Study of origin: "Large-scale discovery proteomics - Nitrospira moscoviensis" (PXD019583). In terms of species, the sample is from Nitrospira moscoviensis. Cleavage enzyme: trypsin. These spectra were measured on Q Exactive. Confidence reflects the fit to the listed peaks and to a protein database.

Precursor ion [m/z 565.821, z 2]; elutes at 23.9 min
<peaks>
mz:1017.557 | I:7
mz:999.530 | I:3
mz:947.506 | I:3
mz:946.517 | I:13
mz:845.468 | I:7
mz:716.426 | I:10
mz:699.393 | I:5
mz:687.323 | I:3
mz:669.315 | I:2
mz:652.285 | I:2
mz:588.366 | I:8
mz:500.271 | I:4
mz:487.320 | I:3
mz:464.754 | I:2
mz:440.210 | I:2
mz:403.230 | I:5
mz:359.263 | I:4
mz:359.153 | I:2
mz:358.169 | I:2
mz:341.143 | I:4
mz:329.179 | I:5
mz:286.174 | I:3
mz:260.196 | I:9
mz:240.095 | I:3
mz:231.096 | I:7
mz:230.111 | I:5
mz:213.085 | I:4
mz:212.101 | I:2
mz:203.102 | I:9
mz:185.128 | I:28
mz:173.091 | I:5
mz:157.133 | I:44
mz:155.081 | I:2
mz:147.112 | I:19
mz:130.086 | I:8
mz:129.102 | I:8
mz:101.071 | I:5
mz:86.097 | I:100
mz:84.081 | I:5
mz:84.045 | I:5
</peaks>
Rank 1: IATEQTQVIK (high)
Chemical formula: C49H87N13O17; Share of listed intensity explained: 92%; Bond coverage: 9 of 9; From protein: ABC transporter related protein (NITMOv2_3508, A0A0K2GG29); Protein positions: 217-226; Neutral mass: 1129.627 Da
Assignments: 86.097 is L/I immonium, 157.133 is a2, 185.128 is b2, 147.112 is y1, 946.517 is y8, 716.426 is y6, 203.102 is TE-CO internal, 260.196 is y2, 129.102 is y1-H2O, 588.366 is y5, 130.086 is y1-NH3, 231.096 is TE internal, 1017.557 is y9, 845.468 is y7, 230.111 is QT internal, 101.071 is Q immonium, 84.045 is E-H2O immonium, 173.091 is AT internal, 329.179 is TQV internal, 84.081 is K-NH3 immonium, 500.271 is y9-H2O^2+, 213.085 is TE-H2O internal, 341.143 is TEQ-H2O internal, 359.263 is y3, 286.174 is b3, 487.320 is y4, 359.153 is TEQ internal, 358.169 is QTQ internal, 464.754 is y8-H2O^2+, 155.081 is AT-H2O internal, 212.101 is QT-H2O internal